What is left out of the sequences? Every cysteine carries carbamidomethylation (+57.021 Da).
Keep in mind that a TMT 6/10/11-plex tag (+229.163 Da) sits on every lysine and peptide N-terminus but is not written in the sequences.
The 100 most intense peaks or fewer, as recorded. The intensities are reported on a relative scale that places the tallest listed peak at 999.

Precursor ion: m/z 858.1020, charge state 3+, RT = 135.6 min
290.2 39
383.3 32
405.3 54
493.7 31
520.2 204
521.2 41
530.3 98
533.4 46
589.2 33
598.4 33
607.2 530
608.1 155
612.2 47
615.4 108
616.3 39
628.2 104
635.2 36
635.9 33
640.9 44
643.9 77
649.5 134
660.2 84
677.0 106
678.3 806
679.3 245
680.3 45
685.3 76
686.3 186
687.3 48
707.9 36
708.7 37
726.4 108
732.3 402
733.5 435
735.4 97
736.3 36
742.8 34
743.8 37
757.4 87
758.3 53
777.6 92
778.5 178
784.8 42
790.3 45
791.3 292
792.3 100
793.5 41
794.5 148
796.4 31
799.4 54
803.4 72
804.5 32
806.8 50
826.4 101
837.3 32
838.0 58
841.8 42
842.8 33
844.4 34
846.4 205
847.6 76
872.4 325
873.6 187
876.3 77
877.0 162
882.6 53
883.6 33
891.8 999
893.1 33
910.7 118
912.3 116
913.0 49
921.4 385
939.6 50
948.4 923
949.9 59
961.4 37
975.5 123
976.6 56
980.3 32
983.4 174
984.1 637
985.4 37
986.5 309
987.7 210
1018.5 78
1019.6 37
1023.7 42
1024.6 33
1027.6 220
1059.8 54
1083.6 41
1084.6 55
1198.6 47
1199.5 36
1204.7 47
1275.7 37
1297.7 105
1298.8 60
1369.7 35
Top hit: NSALAWNPDVATQLAIASDDDR (prob. 0.99)
PTMs: only the fixed ones; Monoisotopic mass: 2571.2768 Da; Precursor mass error: +2.9 ppm; Share of listed intensity explained: 56%; Neutral mass: 2571.284 Da; Order taken from the database: N1-L4, L14-A15, D21-R22
Assignments:
290.2	y2
405.3	y3
520.2	y4
521.2	y4 isotope
589.2	y5-H2O
607.2	y5
608.1	y5 isotope
615.4	b4
616.3	b4 isotope
649.5	b10^2+
660.2	y6-H2O
678.3	y6
679.3	y6 isotope
686.3	b5
687.3	b5 isotope
726.4	b12-H2O^2+
735.4	b12^2+
791.3	y7
792.3	y7 isotope
799.4	b13^2+
872.4	b6
873.6	b6 isotope
891.8	b15^2+
948.4	b16^2+
975.5	y9
976.6	y9 isotope
983.4	b17^2+
986.5	b7
987.7	b7 isotope
1083.6	b8
1084.6	b19^2+
1198.6	b9
1199.5	b9 isotope
1204.7	y11
1275.7	y12
1297.7	b10
1298.8	b10 isotope

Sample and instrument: Derived from Paratrimastix pyriformis. Conditions of this sample: material: cells; tmt channels: differential centrifugation subcellular fractions (LOPIT). The proteins had been digested by trypsin. Acquired on Orbitrap Fusion with CID. Fragments were measured at unit resolution, so match them within 0.5 m/z.